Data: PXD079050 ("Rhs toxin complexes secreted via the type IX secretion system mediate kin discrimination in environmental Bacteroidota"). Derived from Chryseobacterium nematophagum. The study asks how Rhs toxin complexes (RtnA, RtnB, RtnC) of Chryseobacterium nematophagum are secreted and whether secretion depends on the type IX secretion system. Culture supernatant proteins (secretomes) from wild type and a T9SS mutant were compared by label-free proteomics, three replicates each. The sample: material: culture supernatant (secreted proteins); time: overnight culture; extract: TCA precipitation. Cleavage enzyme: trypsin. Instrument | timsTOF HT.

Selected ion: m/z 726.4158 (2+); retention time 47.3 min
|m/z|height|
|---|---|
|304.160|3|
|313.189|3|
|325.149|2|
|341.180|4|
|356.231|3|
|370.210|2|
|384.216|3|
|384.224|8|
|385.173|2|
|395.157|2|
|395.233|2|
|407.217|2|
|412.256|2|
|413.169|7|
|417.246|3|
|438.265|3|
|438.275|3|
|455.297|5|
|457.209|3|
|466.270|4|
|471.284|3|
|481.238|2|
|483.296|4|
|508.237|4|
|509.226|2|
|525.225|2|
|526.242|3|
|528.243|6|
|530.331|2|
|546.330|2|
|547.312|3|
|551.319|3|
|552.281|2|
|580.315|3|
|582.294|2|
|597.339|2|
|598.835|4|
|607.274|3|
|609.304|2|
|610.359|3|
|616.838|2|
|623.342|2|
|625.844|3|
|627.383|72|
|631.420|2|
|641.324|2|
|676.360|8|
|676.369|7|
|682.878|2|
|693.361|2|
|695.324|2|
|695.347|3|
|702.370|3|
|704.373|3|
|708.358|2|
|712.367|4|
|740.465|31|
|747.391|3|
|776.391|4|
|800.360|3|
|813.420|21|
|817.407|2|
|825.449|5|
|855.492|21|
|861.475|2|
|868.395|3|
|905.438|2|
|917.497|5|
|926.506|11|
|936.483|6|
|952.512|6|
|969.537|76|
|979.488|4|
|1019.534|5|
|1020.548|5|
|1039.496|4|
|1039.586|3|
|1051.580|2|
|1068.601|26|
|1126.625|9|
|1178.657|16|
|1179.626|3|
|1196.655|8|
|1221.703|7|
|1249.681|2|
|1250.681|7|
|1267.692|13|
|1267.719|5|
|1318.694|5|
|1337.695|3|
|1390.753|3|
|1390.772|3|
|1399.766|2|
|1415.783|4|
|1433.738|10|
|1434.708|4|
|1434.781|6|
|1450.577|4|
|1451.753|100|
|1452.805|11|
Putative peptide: ALAQVNDIPLLER
Posterior probability: 99%
Next best: nothing close
Modifications: none; Calculated monoisotopic mass: 1450.8144 Da; Precursor mass error: +1.8 ppm; Share of listed intensity explained: 48%; Backbone bonds with an ion: 10 of 12; Species: Chryseobacterium nematophagum
Interpreted peaks: 969.537 = y8+, 627.383 = y5+, 740.465 = y6+, 1068.601 = y9+, 855.492 = y7+, 1178.657 = y10-H2O+, 1267.692 = y11+, 1196.655 = y10+, 384.224 = b4+, 1250.681 = y11-NH3+, 952.512 = y8-NH3+, 825.449 = b8+, 455.297 = a5+, 598.835 = y10++, 483.296 = b5+, 466.270 = b5-NH3+, 712.367 = b7+, 610.359 = y5-NH3+, 695.347 = b7-NH3+, 313.189 = internal LAQ, 580.315 = b6-NH3+, 304.160 = y2+, 417.246 = y3+, 1179.626 = y10-NH3+, 625.844 = y11-NH3++, 356.231 = a4+, 530.331 = y4+, 412.256 = internal LAQV, 597.339 = b6+, 1249.681 = y11-H2O+, 1051.580 = y9-NH3+